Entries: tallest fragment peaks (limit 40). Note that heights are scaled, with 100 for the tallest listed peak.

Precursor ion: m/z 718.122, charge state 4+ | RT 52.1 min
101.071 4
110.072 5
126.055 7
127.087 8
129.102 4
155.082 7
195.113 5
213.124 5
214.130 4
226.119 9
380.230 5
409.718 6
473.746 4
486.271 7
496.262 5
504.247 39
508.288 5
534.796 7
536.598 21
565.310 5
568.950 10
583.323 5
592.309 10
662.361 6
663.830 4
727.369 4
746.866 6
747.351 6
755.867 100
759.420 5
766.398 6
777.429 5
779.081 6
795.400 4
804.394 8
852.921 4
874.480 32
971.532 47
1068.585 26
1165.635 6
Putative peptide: GRPQGPPQQGGHQQGPPPPPPGKPQGPPP [99%]
Modified residues: none | Explained intensity: 90% | From protein: Salivary acidic proline-rich phosphoprotein 1/2 (PRH1, P02810) | Position in protein: 123-151 | Taxon: Homo sapiens | Observed mass: 2868.459 Da | Stretches of unproven order: G1-R2, P3-G5, P6-Q8, G10-G15, G22-K23, P24-P27
Ion assignments: 101.071 is imm(Q), 110.072 is imm(H), 127.087 is GP-CO internal, 155.082 is GP internal, 195.113 is y2-H2O, 213.124 is y2, 214.130 is b2, 226.119 is PQ internal, 380.230 is PPGK internal, 409.718 is b8 2+, 473.746 is b9 2+, 486.271 is y10 2+, 496.262 is b5, 504.247 is b15 3+, 508.288 is PGKPQ internal, 534.796 is y11 2+, 536.598 is b16 3+, 565.310 is PGKPQG internal, 568.950 is b17 3+, 583.323 is y12 2+, 592.309 is y6, 746.866 is b15-H2O 2+, 747.351 is b15-NH3 2+, 755.867 is b15 2+, 777.429 is y8, 804.394 is b16 2+, 852.921 is b17 2+, 874.480 is y9, 971.532 is y10, 1068.585 is y11, 1165.635 is y12

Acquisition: The sample derives from Homo sapiens. Sample conditions: material: stimulated saliva; extract: LysC and trypsin digest; method: nano-LC C18 reversed phase, Q Exactive HF, top12 DDA HCD. Fragment ions were generated by HCD.